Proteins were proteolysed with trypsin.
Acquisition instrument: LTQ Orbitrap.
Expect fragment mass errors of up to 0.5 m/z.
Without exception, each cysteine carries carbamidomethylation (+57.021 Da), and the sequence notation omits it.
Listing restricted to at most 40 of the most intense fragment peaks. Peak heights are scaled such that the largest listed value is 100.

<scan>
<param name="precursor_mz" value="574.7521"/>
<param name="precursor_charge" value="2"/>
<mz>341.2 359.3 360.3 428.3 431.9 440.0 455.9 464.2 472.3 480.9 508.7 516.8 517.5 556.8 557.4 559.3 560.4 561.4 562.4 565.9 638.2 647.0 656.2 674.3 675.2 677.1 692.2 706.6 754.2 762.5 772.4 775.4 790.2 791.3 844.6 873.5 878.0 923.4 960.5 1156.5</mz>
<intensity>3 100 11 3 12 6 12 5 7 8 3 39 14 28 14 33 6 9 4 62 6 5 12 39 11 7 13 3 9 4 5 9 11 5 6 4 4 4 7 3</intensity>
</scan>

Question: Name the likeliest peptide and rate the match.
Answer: STSS(ph)FSLPSR
Match probability: 90%
Competing matches: STS(ph)SFSLPSR (10%)
Same sequence; the site is what is uncertain.

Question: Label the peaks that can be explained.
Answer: 359.3 is y3 +PSR | 472.3 is y4 +L | 559.3 is y5 +S | 873.5 is y7 +S(ph)F | 960.5 is y8 +S | 480.9 is y8++ | 677.1 is b6 | 790.2 is b7 +L | 341.2 is y3-H2O | 775.4 is y7-H3PO4 | 431.9 is y8-H3PO4++ | 692.2 is b7-H3PO4 | 772.4 is b7-H2O | 565.9 is p-H2O++ | 360.3 is y3 isotope | 560.4 is y5 isotope | 791.3 is b7 isotope